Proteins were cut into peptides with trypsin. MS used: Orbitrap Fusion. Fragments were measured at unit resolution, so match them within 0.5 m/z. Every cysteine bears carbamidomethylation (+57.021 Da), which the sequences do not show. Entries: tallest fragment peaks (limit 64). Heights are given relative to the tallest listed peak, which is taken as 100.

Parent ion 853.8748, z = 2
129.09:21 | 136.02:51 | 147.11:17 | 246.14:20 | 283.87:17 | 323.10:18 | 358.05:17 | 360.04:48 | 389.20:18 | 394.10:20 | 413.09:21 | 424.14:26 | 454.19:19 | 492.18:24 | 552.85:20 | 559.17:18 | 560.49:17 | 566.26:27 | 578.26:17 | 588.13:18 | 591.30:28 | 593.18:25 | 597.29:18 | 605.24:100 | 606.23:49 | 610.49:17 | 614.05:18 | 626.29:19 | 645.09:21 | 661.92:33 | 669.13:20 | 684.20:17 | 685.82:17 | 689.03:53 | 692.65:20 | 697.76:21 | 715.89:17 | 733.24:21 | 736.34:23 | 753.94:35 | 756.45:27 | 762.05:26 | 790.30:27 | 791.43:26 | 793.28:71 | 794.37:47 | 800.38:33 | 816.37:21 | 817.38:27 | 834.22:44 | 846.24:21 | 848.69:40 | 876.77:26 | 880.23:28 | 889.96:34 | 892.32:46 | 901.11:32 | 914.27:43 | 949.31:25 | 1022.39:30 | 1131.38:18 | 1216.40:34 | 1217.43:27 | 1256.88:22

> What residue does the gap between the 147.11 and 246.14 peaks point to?
It works out to 99.03, which fits valine (V) (residue mass 99.07).

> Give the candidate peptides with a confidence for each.
YSSSNM(ox)EVGMPDFVK 99%

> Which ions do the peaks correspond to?
129.09 y(1)-H2O, 147.11 y(1), 246.14 y(2), 588.13 y(5)-NH3, 605.24 y(5), 606.23 y(5) isotope, 669.13 b(6)-NH3, 736.34 y(6), 793.28 y(7), 794.37 y(7) isotope, 892.32 y(8), 914.27 b(8)

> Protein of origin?
Acetolactate synthase (Tery_2843, Q110Q7), residues 502 to 516.